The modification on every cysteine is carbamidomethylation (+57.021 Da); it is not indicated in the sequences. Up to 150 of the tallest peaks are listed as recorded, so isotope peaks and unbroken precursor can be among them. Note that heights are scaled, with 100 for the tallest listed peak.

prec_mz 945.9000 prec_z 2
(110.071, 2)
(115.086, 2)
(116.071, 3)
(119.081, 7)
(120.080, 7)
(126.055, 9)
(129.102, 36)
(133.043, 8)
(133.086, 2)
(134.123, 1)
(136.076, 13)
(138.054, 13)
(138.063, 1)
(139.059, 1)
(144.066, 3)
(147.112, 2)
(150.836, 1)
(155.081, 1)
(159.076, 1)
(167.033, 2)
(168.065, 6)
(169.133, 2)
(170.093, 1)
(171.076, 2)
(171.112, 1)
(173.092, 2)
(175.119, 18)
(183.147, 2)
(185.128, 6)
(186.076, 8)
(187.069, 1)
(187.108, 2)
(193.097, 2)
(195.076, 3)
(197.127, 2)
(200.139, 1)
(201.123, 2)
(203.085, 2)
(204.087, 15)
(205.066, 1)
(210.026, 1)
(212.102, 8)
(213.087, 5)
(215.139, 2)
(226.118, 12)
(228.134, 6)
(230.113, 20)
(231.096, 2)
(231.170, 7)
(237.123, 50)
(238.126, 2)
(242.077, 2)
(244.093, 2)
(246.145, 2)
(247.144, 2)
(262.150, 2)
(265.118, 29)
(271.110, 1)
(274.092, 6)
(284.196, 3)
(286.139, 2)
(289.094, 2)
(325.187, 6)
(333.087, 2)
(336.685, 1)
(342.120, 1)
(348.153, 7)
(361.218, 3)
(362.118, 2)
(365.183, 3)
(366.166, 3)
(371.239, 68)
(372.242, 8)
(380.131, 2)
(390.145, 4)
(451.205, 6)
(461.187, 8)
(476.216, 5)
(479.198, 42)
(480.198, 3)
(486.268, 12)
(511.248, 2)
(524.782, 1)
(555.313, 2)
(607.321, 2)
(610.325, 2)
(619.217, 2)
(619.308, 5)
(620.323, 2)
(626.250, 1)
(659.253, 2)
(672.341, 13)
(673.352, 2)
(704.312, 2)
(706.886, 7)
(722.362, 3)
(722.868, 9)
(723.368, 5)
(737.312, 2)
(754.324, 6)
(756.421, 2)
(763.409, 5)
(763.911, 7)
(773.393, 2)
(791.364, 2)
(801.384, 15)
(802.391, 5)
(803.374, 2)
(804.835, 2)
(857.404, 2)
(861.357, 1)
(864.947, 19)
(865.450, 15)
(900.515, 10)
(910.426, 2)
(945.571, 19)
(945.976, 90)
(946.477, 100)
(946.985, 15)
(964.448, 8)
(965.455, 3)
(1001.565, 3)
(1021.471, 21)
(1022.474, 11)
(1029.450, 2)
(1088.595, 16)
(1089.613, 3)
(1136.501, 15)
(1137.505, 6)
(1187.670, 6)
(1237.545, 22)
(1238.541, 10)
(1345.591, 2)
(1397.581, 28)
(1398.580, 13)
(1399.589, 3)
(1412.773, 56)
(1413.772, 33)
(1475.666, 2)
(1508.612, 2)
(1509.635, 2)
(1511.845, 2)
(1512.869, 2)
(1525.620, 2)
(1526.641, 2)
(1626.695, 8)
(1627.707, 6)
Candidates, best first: {"TYTQCTDGYEWDPVR": 0.99}
Mods: only the fixed ones | Molecular formula: C82H115N21O29S | Monoisotopic mass: 1889.7890 Da | Share of listed intensity explained: 38% | From protein: EGF-containing fibulin-like extracellular matrix protein 1 (EFEMP1, Q12805) | Residues: 25-39 | Organism: Homo sapiens | Order not shown by the fragments: T1-Y2, P13-V14
Ion assignments: 175.119 is y1, 371.239 is y3, 486.268 is y4, 672.341 is y5, 801.384 is y6, 964.448 is y7, 1021.471 is y8, 511.248 is y8^2, 1136.501 is y9, 1237.545 is y10, 1397.581 is y11, 1525.620 is y12, 1626.695 is y13, 265.118 is b2, 366.166 is b3, 1508.612 is y12-NH3, 754.324 is y12-H2O^2, 804.835 is y13-H2O^2, 348.153 is b3-H2O, 476.216 is b4-H2O, 237.123 is a2, 169.133 is int. PV-CO, 197.127 is int. PV, 212.102 is int. TQ-H2O, 213.087 is int. DP, 230.113 is int. TQ, 289.094 is int. QC, 390.145 is int. TQC, 133.043 is imm C(cam), 136.076 is imm Y, 238.126 is a2 M+1, 372.242 is y3 M+1, 802.391 is y6 M+1, 965.455 is y7 M+1, 1022.474 is y8 M+1, 1137.505 is y9 M+1, 1238.541 is y10 M+1, 1398.580 is y11 M+1, 1399.589 is y11 M+2, 1627.707 is y13 M+1

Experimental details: Sample source (organism): Homo sapiens. Conditions of this sample: material: urine; clinical group: healthy; extract: protein fraction (ultrafiltration retentate, digested); fraction: fraction 3-5; method: LC-MS/MS, Q Exactive. Precursor fragmentation: HCD.